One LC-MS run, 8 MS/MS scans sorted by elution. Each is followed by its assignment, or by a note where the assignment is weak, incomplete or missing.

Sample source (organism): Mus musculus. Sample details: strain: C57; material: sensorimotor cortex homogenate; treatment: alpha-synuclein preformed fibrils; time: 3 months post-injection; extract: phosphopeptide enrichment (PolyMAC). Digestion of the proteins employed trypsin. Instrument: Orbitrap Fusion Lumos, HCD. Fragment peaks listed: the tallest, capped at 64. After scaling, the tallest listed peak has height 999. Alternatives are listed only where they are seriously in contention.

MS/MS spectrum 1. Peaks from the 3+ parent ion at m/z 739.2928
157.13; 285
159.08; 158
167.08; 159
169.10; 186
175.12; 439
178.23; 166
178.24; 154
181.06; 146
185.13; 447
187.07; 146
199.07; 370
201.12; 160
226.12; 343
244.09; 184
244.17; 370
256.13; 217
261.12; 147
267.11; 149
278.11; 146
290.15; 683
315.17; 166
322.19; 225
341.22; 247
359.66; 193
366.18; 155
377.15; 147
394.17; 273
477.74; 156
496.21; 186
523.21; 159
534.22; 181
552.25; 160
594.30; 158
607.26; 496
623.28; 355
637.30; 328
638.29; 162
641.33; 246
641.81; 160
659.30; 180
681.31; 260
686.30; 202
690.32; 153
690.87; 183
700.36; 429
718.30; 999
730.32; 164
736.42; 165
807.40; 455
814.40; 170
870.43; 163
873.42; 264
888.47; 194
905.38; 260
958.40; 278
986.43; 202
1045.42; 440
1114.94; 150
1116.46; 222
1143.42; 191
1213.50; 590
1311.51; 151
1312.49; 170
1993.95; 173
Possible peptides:
1) LAAGAES[Phospho]PQPASGNS[Phospho]PSEDDR [99%]
Peaks accounted for:
a2	157.13
AS internal	159.08
PA internal	169.10
y1	175.12
b2	185.13
PQ internal	226.12
PAS internal	256.13
y2	290.15
y6++	359.66
y7-H3PO4++	394.17
y10-H3PO4++	523.21
y4	534.22
y12-H3PO4++	607.26
y6	718.30
b9-H3PO4	807.40
b9	905.38
y9-H3PO4	958.40
y10-H3PO4	1045.42
y11-H3PO4	1116.46
y10	1143.42
y12-H3PO4	1213.50
y12	1311.51

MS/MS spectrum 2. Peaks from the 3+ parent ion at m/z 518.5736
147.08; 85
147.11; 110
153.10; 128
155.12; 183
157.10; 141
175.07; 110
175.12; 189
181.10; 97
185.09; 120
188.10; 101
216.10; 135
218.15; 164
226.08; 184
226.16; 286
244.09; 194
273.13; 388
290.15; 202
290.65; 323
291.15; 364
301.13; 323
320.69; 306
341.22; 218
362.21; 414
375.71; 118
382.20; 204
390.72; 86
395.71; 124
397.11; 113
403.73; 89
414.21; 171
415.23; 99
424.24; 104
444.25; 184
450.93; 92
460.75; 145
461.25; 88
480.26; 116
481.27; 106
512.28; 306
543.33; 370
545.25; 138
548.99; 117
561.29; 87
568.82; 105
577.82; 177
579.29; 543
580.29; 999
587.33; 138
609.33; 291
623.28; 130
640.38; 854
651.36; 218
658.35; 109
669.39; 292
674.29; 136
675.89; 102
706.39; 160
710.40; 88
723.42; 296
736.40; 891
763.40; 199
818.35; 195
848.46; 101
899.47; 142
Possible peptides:
1) RQEMESGITT[Phospho]PPK [55%]
2) RQEMESGIT[Phospho]TPPK [35%]
The doubt is over which residue is modified.
Peaks accounted for (best match):
y1	147.11
y2-H2O	226.16
y3	341.22
b3	414.21
b4	545.25
y5	623.28
b5	674.29
b7	818.35

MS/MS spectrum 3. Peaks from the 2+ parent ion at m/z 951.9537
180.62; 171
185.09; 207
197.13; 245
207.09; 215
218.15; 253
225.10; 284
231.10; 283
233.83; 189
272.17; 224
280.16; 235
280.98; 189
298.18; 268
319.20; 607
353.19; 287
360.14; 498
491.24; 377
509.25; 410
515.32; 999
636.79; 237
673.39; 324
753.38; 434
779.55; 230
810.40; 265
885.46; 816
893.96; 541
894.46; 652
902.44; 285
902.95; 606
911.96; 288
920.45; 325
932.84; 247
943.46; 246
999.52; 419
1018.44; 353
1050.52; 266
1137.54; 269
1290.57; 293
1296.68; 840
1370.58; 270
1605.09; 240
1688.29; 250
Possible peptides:
1) KSHSS[Phospho]PSLNPDASPVTAK [70%]
2) KSHS[Phospho]SPSLNPDASPVTAK [15%]
The doubt is over which residue is modified.
Peaks accounted for (best match):
PS internal	185.09
PV internal	197.13
SH-H2O internal	207.09
y2	218.15
SH internal	225.10
PSL-H2O internal	280.16
PSL internal	298.18
y3	319.20
b3	353.19
b5-H3PO4	509.25
y5	515.32
y7	673.39
y9	885.46
precursor-H3PO4++	902.95
b9-H3PO4	920.45
precursor-NH3++	943.46
y10	999.52
b9	1018.44
y13	1296.68
b13-H2O	1370.58

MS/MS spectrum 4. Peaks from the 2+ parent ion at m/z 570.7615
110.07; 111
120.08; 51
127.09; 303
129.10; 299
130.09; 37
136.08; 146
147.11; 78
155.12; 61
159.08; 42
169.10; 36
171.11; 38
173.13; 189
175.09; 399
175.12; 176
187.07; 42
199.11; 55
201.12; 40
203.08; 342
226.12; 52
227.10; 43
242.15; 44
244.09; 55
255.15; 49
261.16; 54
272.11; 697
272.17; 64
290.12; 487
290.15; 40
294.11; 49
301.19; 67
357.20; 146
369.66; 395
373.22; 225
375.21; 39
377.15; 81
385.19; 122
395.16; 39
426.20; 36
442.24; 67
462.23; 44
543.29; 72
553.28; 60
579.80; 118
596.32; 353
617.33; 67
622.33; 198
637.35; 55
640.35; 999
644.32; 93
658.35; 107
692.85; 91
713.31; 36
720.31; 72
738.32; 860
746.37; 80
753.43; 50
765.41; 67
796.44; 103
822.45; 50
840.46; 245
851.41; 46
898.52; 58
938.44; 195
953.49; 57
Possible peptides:
1) AMSIPTS[Phospho]PTR [98%]
Peaks accounted for:
PT-CO internal	171.11
SI-CO internal	173.13
a2	175.09
y1	175.12
PT internal	199.11
SI internal	201.12
b2	203.08
b3-H2O	272.11
b3	290.12
y6++	369.66
y3	373.22
b4-H2O	385.19
y7++	426.20
y4-H3PO4	442.24
y5-H3PO4	543.29
y6-H3PO4	640.35
y6-H2O	720.31
y6	738.32
y7-H3PO4	753.43
y8-H3PO4	840.46
y7	851.41
y8	938.44

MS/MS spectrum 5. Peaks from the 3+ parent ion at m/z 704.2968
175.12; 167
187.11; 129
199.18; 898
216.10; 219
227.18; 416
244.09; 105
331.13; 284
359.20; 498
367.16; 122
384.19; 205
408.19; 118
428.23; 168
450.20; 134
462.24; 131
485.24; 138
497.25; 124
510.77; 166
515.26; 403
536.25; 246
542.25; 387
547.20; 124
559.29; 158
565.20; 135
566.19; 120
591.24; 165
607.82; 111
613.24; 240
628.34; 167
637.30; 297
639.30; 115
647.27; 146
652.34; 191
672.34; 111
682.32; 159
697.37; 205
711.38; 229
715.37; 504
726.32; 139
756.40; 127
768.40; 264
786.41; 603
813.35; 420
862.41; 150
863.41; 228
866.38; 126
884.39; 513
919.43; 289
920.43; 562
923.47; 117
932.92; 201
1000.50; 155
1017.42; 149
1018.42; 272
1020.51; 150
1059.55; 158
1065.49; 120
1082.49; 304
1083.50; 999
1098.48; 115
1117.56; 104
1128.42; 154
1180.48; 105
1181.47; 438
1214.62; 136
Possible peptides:
1) QSS[Phospho]VTSQSQDVASLSS[Phospho]PSR [75%]
2) QS[Phospho]SVTSQSQDVASLSS[Phospho]PSR [15%]
3) QSSVT[Phospho]SQSQDVASLSS[Phospho]PSR [5%]
The doubt is over which residue is modified.
Peaks accounted for (best match):
y1	175.12
b2	216.10
SQD internal	331.13
y3	359.20
b4-H3PO4	384.19
y4-H3PO4	428.23
b5-H3PO4	485.24
y5-H3PO4	515.26
b5-H2O	565.20
b5-NH3	566.19
y5	613.24
y6-H3PO4	628.34
y13-H3PO4++	672.34
y7-H3PO4	715.37
y6	726.32
y8-H3PO4	786.41
y7	813.35
y8-H2O	866.38
y8	884.39
y10-H3PO4	1000.50
y10	1098.48
b10	1128.42

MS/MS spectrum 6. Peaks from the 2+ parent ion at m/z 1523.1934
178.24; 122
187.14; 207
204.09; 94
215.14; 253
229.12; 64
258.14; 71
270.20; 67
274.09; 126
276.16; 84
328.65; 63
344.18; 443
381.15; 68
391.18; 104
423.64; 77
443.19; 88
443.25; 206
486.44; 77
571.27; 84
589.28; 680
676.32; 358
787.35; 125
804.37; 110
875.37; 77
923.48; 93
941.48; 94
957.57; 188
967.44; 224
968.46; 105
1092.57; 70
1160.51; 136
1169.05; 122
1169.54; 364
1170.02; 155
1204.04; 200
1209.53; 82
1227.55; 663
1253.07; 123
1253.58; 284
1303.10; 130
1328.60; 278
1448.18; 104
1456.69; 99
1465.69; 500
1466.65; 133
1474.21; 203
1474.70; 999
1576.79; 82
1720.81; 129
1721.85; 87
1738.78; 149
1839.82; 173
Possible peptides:
1) TLEVVS[Phospho]PSQSVTGSAGHTPYYQSPTDEK [55%]
2) TLEVVSPSQSVTGS[Phospho]AGHTPYYQSPTDEK [15%]
3) TLEVVSPSQS[Phospho]VTGSAGHTPYYQSPTDEK [10%]
4) TLEVVSPSQSVT[Phospho]GSAGHTPYYQSPTDEK [5%]
The doubt is over which residue is modified.
Peaks accounted for (best match):
a2	187.14
b2	215.14
EV internal	229.12
y2-H2O	258.14
y2	276.16
b3	344.18
y3	391.18
b4	443.25
y5	589.28
y6	676.32
y7-NH3	787.35
y7	804.37
b9-H3PO4	923.48
y8	967.44
y22-NH3++	1160.51
y22++	1169.05
y10-H2O	1209.53
y10	1227.55
y11	1328.60
precursor-H3PO4++	1474.21

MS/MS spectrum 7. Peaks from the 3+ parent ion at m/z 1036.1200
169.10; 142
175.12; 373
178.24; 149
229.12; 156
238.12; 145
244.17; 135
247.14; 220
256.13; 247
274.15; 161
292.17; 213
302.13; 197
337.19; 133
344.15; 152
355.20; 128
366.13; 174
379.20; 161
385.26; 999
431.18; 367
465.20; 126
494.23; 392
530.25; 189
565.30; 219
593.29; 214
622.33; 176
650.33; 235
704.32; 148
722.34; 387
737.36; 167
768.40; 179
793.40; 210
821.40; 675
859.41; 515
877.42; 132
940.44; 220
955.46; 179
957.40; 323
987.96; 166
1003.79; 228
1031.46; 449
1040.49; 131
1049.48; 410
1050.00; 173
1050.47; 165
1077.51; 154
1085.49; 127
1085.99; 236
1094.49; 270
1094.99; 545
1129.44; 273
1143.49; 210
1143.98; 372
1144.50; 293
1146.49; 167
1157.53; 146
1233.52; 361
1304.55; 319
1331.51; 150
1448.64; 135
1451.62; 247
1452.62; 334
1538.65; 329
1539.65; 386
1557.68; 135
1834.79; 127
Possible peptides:
1) KYSDVEVPASVTGHSFASDGDSGTC[Carbamidomethyl]S[Phospho]PLR [85%]
2) KYSDVEVPASVTGHSFASDGDSGT[Phospho]C[Carbamidomethyl]SPLR [10%]
3) KYSDVEVPASVTGHSFASDGDS[Phospho]GTC[Carbamidomethyl]SPLR [5%]
The doubt is over which residue is modified.
Peaks accounted for (best match):
PA internal	169.10
y1	175.12
VE internal	229.12
PAS-H2O internal	238.12
PAS internal	256.13
b2-H2O	274.15
b2	292.17
SDV internal	302.13
DVE internal	344.15
VPAS internal	355.20
YSD internal	366.13
b3	379.20
y3	385.26
SDVE internal	431.18
YSDV internal	465.20
b4	494.23
a5	565.30
b5	593.29
b6-H2O	704.32
b6	722.34
b7	821.40
y8-H3PO4	859.41
y8	957.40
y10-H3PO4	1031.46
y22-H3PO4++	1094.49
y22-H3PO4++ M+1	1094.99
y10	1129.44
y22++	1143.49
y22++ M+1	1143.98
y11-H3PO4	1146.49
y12-H3PO4	1233.52
y13-H3PO4	1304.55
y12	1331.51
y14-H3PO4	1451.62
y14-H3PO4 M+1	1452.62
y15-H3PO4	1538.65
y15-H3PO4 M+1	1539.65

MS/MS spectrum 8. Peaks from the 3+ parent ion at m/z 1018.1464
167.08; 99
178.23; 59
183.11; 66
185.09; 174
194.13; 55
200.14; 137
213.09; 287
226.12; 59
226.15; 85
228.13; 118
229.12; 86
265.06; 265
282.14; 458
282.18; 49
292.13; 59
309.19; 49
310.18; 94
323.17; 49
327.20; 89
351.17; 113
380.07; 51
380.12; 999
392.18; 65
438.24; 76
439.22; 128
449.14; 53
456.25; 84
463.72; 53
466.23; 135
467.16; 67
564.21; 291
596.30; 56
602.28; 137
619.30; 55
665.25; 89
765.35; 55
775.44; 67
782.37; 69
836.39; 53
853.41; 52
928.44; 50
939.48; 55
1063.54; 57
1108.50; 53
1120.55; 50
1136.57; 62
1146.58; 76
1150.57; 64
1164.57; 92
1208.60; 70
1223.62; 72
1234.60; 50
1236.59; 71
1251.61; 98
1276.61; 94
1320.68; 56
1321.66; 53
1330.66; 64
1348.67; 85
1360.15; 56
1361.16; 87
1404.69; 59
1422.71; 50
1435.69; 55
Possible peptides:
1) QVVEYYASQGISPGAPRPSTPAMTPSPS[Phospho]P [90%]
Peaks accounted for:
y2-H3PO4	185.09
a2	200.14
PGA internal	226.12
b2	228.13
VE internal	229.12
y2-H2O	265.06
y3-H3PO4	282.14
b3-H2O	309.19
b3-NH3	310.18
PGAP internal	323.17
b3	327.20
y3	380.12
VEY internal	392.18
b4-H2O	438.24
b4-NH3	439.22
y4-H2O	449.14
b4	456.25
y5-H3PO4	466.23
y4	467.16
y5	564.21
b5-NH3	602.28
b5	619.30
y6	665.25
b6-NH3	765.35
b6	782.37
b7-NH3	836.39
b7	853.41
b10-NH3	1108.50
b22-NH3++	1120.55
b24-NH3++	1236.59
b13-H2O	1404.69
b13	1422.71